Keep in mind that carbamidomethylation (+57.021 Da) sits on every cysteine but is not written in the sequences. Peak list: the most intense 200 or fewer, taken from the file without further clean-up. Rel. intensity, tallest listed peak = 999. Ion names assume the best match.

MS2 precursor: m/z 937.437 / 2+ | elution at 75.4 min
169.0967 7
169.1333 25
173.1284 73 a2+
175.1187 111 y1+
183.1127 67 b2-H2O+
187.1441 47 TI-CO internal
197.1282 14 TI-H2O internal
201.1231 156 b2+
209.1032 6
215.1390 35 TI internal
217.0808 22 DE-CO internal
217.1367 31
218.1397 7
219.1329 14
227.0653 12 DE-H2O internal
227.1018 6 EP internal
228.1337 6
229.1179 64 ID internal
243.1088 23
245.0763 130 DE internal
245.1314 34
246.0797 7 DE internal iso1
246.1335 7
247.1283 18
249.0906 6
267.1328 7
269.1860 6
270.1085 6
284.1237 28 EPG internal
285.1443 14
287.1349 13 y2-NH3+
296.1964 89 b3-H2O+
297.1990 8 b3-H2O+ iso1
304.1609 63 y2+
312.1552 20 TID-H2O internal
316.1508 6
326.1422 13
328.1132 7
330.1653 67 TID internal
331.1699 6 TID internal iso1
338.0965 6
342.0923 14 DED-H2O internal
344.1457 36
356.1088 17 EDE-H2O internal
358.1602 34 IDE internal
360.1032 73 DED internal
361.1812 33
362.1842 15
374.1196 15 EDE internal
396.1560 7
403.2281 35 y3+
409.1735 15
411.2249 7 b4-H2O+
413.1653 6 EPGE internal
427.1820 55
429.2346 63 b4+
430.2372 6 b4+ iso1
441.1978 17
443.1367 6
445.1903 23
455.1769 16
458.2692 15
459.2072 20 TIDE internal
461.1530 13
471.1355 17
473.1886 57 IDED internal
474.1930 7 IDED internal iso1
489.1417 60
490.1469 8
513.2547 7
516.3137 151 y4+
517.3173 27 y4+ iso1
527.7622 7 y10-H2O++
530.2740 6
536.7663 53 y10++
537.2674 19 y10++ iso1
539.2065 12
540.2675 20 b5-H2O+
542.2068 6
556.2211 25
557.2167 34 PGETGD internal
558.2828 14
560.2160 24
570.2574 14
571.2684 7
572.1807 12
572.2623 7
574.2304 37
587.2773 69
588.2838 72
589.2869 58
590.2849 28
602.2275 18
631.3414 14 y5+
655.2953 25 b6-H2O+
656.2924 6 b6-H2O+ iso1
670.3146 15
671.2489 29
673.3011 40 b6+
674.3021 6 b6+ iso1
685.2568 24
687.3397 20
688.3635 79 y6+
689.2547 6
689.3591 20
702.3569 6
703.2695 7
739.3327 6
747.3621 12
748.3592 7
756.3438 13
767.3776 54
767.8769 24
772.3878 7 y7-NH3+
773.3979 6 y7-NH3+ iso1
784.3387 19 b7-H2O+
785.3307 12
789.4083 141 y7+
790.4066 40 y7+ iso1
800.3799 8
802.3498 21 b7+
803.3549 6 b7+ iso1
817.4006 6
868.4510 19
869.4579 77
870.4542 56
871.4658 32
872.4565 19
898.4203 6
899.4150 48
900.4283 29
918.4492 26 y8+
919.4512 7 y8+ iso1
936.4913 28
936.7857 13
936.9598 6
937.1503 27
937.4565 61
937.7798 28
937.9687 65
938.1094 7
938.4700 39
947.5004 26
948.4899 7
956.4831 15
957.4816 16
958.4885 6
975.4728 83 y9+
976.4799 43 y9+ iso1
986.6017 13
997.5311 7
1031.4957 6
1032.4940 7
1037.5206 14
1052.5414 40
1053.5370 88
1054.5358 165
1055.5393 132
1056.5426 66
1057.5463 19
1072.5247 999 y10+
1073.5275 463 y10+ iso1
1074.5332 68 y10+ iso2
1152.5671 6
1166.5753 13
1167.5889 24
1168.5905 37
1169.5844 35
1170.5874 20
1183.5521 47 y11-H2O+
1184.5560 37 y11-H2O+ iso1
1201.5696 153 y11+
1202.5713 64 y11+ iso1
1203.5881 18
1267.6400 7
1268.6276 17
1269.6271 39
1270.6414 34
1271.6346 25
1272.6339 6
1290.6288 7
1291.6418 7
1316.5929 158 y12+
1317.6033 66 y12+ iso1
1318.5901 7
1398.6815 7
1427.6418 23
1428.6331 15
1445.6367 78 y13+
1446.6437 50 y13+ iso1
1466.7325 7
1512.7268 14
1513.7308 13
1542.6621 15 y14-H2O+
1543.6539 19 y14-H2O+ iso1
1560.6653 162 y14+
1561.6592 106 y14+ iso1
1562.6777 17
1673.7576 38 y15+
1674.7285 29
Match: VTIDEDEPGETGDLVER, 99%
Modifications: none | Formula: C77H124N20O34 | Theoretical neutral mass: 1872.8589 Da | Share of listed intensity explained: 62% | Cleavages seen: 15 of 16 | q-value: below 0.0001 | Species: Ruegeria pomeroyi | Neutral mass: 1872.859 Da | Order not shown by the fragments: V1-T2

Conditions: Species in the dataset: Alteromonas macleodii and Ruegeria pomeroyi DSS-3. Sample conditions: strain: DSS-3; material: cells; medium: acetate. The proteins had been digested by trypsin. Note that the instrument was Orbitrap Fusion.